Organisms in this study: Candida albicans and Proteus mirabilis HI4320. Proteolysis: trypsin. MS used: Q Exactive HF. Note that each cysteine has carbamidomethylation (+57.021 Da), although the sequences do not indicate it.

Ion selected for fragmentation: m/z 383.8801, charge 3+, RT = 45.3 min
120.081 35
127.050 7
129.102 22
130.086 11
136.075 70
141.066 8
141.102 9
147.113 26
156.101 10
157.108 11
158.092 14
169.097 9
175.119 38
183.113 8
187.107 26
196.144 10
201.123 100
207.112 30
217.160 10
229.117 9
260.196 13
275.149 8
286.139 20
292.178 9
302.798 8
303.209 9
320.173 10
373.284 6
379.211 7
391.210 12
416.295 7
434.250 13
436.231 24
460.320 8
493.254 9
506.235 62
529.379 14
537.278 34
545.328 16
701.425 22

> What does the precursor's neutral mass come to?
Mass (neutral) 1148.618 Da, computed as (m/z − 1.00728) × 3.

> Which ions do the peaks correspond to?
[(129.10, "y1-H2O+"), (130.09, "y1-NH3+"), (136.08, "immonium Y"), (147.11, "y1+"), (260.20, "y2+"), (286.14, "int(ADV)"), (292.18, "a2+"), (320.17, "b2+"), (373.28, "y3+"), (391.21, "b3+"), (493.25, "b9-H2O++"), (506.24, "b4+"), (545.33, "y5+")]

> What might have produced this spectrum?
{"RYADVGDIIK": 0.99}

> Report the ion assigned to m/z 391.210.
m/z 391.210, ion b3+, the first 3 residues (RYA), charge 1+.

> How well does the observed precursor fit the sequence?
The calculated m/z comes out at 383.8803, for an error of -0.4 ppm.